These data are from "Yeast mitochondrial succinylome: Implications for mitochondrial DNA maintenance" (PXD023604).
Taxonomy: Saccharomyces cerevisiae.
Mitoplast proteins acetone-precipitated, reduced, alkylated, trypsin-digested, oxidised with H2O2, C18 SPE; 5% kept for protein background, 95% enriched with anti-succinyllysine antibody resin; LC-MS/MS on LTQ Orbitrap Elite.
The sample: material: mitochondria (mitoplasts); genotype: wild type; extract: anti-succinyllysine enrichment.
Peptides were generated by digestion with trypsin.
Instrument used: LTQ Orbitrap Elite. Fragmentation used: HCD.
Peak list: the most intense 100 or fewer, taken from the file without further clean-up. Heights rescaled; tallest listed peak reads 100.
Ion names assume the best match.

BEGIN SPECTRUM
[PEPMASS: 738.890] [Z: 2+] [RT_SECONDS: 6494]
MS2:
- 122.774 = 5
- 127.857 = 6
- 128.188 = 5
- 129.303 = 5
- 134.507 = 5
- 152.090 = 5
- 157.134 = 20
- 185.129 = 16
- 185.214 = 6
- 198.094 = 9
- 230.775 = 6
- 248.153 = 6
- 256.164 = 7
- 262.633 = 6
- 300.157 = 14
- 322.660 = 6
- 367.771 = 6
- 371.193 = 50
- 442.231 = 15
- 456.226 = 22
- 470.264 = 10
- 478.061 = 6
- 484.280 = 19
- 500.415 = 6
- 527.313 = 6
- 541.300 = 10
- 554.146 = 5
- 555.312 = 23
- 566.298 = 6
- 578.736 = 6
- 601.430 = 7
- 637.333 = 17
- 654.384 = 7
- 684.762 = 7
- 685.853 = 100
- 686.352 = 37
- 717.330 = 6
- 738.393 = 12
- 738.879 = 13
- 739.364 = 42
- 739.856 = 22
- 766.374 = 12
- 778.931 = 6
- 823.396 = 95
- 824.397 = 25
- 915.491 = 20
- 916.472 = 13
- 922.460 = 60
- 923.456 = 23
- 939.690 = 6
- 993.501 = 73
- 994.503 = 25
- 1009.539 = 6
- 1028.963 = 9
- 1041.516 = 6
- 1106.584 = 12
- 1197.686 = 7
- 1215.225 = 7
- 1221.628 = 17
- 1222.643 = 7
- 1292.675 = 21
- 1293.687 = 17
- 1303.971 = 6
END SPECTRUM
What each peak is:
  566.298 y3
  637.333 y4
  766.374 y5
  823.396 y6
  922.460 y7
  993.501 y8
  1106.584 y9
  1221.628 y10
  185.129 b2
  256.164 b3
  371.193 b4
  484.280 b5
  555.312 b6
  654.384 b7
  157.134 a2
  300.157 AK[+100.0160] internal
  824.397 y6 isotope
  923.456 y7 isotope
  994.503 y8 isotope
Suggested sequence: AIADLAVGEAK[+100.0160]YR
Certainty: 0.99
Modified residues: succinylation on K11
Chemical formula: C65H105N17O22
Monoisotopic mass: 1475.7620 Da
Bond coverage: 9 of 12
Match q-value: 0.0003
Taxon: Saccharomyces cerevisiae
Measured neutral mass: 1475.765 Da
Order not fixed by the main ion series: A1-I2, K11-R13